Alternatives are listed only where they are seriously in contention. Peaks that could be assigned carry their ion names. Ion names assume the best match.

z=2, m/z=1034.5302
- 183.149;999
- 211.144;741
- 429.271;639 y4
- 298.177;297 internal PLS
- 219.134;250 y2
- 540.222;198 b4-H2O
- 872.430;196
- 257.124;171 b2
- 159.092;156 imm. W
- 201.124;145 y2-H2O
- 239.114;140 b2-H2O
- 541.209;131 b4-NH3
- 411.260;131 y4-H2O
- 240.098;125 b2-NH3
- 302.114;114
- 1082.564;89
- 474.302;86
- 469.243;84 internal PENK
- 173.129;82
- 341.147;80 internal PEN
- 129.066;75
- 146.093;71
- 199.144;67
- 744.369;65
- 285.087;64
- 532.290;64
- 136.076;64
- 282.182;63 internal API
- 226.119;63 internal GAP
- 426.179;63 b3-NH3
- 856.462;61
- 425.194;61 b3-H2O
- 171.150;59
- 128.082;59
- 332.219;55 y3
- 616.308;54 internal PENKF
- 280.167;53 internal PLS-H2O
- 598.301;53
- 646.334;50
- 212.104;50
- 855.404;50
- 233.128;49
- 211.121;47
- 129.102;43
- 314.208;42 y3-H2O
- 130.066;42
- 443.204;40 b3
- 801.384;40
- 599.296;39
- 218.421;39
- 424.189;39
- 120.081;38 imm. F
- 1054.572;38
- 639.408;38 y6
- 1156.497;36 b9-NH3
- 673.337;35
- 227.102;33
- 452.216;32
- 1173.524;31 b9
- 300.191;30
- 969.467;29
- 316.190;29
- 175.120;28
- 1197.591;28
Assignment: QQWDPENKFGAGAPIPLSL 90%
Mods: none; Formula: C95H142N24O28; Theoretical neutral mass: 2067.0425 Da; Mass error: +1.6 ppm; Backbone bonds with an ion: 7 of 18; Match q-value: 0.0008; Neutral mass: 2067.046 Da; Order taken from the database: D4-F9, G10-A13, P14-I15, S18-L19

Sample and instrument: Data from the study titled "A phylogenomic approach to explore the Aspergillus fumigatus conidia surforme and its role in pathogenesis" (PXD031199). The sample: material: conidial surface peptides (trypsin shaving); medium: potato dextrose agar. The proteins had been digested by trypsin. Run on Q Exactive HF.